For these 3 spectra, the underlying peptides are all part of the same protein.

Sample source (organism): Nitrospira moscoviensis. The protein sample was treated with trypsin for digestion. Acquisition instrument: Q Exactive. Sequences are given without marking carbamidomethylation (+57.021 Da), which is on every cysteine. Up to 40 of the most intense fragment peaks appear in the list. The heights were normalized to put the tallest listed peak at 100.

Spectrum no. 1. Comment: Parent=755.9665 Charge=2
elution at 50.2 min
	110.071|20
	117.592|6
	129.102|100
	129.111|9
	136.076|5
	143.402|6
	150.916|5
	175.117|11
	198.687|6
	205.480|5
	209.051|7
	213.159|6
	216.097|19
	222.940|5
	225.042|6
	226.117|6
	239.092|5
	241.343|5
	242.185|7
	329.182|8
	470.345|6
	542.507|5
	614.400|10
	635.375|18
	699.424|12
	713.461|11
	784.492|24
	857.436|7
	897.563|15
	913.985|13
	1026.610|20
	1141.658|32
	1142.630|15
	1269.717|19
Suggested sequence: IKKDELAVLLVNR (secure)
Labelled peaks: y10 1141.658 | y7 784.492 | y9 1026.610 | y11++ 635.375 | y12++ 699.424 | y1 175.117 | y6 713.461 | y5 614.400 | b2 242.185

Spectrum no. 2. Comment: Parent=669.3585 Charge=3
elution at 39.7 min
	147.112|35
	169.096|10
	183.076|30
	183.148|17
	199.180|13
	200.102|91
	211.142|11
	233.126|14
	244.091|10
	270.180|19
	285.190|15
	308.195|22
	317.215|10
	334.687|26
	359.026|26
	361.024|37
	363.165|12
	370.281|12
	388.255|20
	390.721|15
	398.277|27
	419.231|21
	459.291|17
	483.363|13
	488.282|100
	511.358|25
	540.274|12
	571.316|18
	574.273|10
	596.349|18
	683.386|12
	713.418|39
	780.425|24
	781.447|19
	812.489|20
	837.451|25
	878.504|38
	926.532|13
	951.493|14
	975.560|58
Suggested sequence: KGVLISDVNENGPSHAAGIK (secure)
Labelled peaks: internal-AAG 200.102 | b7 713.418 | y1 147.112 | b4 398.277 | b5 511.358 | y9 837.451 | y8 780.425 | y9++ 419.231 | b8 812.489 | y4 388.255 | internal-GVL 270.180 | y6 596.349 | y5 459.291 | b3 285.190 | y8++ 390.721 | y10 951.493 | a5 483.363 | b9 926.532 | y7 683.386 | a4 370.281 | y3 317.215 | b2-NH3 169.096

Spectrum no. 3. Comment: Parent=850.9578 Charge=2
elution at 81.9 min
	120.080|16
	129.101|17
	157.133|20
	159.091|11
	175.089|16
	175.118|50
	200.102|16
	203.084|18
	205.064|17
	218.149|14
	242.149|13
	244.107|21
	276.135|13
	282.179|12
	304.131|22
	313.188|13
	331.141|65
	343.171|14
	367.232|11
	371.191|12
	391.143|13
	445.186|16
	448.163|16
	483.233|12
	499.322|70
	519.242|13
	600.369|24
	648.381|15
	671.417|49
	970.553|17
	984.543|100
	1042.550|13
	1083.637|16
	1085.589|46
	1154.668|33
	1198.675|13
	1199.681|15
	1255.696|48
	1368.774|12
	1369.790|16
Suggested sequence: GWM[+15.9949]GVAIQEITPALAK (probable)
Labelled peaks: y5 499.322 | y11 1154.668 | y6 600.369 | internal-M[+15.9949]GV 304.131 | b2 244.107 | y9 970.553 | y1-H2O 129.101 | y10 1083.637 | b4 448.163 | y2 218.149 | internal-AIQ 313.188 | b3 391.143 | internal-PAL 282.179 | internal-IQE 371.191 | b5-CH4SO 483.233 | imm. W 159.091
Probably mixed in: MAQLGLTPTDIANVVR, 2+, precursor 849.96. Ions: y1 175.118 | b2 203.084 | b3 331.141 | y6 671.417 | y9 984.543 | y10 1085.589 | y11 1198.675 | y12 1255.696 | y13 1368.774

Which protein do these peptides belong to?
Putative periplasmic serine endoprotease DegP-like (htrA, A0A0K2GGK4).

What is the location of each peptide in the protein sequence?
GWMGVAIQEITPALAK (289-304), KGVLISDVNENGPSHAAGIK (313-332), IKKDELAVLLVNR (480-492).

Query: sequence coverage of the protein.
49 of 504 residues covered (10%).